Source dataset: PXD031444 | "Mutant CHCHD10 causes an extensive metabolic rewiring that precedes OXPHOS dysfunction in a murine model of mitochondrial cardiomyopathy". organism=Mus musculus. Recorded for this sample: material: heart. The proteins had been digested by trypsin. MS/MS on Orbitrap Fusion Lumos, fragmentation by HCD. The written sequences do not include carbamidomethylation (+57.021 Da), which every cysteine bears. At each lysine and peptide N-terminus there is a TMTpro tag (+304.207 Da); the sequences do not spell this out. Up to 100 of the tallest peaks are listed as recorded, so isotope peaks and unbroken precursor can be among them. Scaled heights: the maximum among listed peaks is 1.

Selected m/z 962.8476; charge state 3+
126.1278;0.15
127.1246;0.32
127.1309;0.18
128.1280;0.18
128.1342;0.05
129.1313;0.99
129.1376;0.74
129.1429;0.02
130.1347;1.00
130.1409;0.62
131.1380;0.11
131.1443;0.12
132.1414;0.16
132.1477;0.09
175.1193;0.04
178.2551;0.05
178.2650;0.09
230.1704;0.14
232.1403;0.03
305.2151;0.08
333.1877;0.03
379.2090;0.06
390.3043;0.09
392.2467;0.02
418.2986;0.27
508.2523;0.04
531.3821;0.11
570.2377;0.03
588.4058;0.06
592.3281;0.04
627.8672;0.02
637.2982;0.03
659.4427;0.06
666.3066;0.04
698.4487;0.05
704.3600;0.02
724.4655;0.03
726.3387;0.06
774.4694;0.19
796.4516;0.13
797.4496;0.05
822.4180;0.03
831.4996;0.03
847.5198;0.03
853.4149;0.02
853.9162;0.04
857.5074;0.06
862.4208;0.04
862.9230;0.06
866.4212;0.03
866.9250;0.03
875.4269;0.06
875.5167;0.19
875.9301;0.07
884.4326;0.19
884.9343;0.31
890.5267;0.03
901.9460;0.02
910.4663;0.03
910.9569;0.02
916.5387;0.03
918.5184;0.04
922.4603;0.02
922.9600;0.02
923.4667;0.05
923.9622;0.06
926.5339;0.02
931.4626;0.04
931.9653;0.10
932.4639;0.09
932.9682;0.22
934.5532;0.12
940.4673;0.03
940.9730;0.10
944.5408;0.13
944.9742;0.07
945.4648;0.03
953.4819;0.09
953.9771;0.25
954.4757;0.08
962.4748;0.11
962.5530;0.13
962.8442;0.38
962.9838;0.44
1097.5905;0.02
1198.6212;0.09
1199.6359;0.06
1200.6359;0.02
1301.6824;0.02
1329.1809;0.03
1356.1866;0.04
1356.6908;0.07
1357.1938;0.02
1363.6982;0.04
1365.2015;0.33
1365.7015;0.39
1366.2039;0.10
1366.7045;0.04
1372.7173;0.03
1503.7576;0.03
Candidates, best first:
#1 SAETEKEMATMKEEFGR (prob. 90%)
Error: +4.3 ppm | Bond coverage: 13 of 16 | From protein: Myosin-7 (Myh7, Q91Z83) | Location: 842-858 | Species: Mus musculus
Peak annotations: 126.13 (reporter ion), 127.12 (reporter ion), 127.13 (reporter ion), 128.13 (reporter ion), 128.13 (reporter ion), 129.13 (reporter ion), 129.14 (reporter ion), 129.14 (reporter ion), 130.13 (reporter ion), 130.14 (reporter ion), 131.14 (reporter ion), 131.14 (reporter ion), 132.14 (reporter ion), 132.15 (reporter ion), 175.12 (y1), 232.14 (y2), 305.22 (tag ion), 379.21 (y3), 392.25 (b1), 508.25 (y4), 592.33 (b3), 627.87 (b6^2), 637.30 (y5), 822.42 (b5), 962.84 (precursor^3), 1097.59 (y13^2), 1301.68 (y8), 1356.69 (b16^2), 1357.19 (b16^2 M+1), 1372.72 (y9), 1503.76 (y10)